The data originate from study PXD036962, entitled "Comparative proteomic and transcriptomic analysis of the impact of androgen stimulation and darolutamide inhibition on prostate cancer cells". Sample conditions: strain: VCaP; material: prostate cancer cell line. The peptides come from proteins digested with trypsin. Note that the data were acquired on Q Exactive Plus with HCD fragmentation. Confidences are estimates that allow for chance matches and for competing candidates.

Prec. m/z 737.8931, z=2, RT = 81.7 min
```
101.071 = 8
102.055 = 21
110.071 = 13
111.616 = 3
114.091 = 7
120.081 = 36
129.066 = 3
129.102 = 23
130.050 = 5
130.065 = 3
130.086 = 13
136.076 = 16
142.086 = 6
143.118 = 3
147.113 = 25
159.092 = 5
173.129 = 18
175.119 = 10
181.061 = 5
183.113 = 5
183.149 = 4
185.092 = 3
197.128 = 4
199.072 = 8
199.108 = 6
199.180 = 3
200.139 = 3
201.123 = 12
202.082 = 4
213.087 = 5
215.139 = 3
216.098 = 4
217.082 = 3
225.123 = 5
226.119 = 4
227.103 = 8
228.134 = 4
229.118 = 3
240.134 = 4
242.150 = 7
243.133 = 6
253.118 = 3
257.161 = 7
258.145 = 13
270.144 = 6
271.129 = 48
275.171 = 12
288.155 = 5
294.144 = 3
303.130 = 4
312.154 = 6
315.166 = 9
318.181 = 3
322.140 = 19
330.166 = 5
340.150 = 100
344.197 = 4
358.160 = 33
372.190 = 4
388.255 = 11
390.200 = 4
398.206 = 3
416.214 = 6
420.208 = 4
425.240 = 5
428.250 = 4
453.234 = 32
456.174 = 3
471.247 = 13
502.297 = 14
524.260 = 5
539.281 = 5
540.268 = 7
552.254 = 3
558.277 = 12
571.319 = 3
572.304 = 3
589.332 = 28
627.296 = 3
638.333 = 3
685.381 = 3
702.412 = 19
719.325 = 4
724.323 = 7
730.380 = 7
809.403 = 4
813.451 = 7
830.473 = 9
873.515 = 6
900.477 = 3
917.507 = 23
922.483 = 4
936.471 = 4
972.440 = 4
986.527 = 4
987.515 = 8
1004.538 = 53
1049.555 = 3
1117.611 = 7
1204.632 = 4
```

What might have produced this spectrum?
#1 [Formyl]-IESLSSQLSNLQK (fairly confident)

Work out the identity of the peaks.
101.071 [Q immonium], 102.055 [E immonium], 114.091 [a1], 129.102 [y1-H2O], 130.086 [y1-NH3], 142.086 [b1], 147.113 [y1], 173.129 [internal-SL-CO], 183.113 [internal-SL-H2O], 199.072 [internal-ES-H2O], 200.139 [internal-NL-CO], 201.123 [internal-SL], 202.082 [internal-SN], 216.098 [internal-SQ], 217.082 [internal-ES], 228.134 [internal-NL], 242.150 [internal-QL], 243.133 [a2], 253.118 [b2-H2O], 257.161 [y2-H2O], 258.145 [y2-NH3], 270.144 [internal-SLS-H2O], 271.129 [b2], 275.171 [y2], 288.155 [internal-SLS], 303.130 [internal-SSQ], 315.166 [internal-LSN], 330.166 [a3], 340.150 [b3-H2O], 358.160 [b3], 388.255 [y3], 416.214 [internal-LSSQ], 428.250 [internal-LSNL], 453.234 [b4-H2O], 471.247 [b4], 502.297 [y4], 540.268 [b5-H2O], 558.277 [b5], 571.319 [y5-H2O], 572.304 [y5-NH3], 589.332 [y5], 627.296 [b6-H2O], 685.381 [y6-NH3], 702.412 [y6], 813.451 [y7-NH3], 830.473 [y7], 900.477 [y8-NH3], 917.507 [y8], 986.527 [y9-H2O], 987.515 [y9-NH3], 1004.538 [y9], 1117.611 [y10]